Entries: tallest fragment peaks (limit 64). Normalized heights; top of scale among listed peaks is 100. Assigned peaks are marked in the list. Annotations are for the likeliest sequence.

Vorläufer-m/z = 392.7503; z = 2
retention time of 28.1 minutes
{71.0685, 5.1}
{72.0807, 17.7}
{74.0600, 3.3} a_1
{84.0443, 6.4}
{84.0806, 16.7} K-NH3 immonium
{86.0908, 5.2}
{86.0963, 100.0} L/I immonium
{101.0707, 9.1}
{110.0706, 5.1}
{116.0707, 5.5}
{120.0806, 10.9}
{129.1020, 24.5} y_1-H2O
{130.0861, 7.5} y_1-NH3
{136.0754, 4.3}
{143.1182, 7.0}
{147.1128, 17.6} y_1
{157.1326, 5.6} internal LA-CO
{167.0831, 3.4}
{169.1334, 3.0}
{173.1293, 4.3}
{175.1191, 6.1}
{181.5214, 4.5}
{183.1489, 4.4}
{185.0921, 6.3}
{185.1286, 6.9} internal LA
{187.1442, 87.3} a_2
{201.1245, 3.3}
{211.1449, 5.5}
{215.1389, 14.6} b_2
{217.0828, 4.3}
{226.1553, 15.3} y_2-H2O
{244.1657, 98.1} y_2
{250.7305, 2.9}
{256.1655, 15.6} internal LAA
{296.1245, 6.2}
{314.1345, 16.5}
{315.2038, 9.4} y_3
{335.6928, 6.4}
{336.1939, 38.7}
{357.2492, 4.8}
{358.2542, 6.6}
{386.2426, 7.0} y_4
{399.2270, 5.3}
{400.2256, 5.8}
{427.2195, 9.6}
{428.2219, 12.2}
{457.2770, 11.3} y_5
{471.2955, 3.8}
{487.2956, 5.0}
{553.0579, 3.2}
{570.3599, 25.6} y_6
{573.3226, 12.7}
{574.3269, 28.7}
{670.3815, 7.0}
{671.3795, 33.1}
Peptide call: TLLAAAPK
Chance of being right: 0.99
Chemical formula: C36H65N9O10
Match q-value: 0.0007
Taxon: Toxoplasma gondii
Order not shown by the fragments: T1-L2
Looks chimeric with: IPSELPK, charge 2, m/z 392.23; its peaks: b_2 211.1449, y_3 357.2492, b_4 427.2195, y_5 573.3226, y_6 670.3815

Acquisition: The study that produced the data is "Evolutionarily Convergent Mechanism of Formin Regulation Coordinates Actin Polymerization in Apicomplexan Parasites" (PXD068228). Biological source: Toxoplasma gondii ME49. Conditions of this sample: strain: ME49; extract: in-gel tryptic digest. Digestion of the proteins employed trypsin. Data acquired on Orbitrap Eclipse.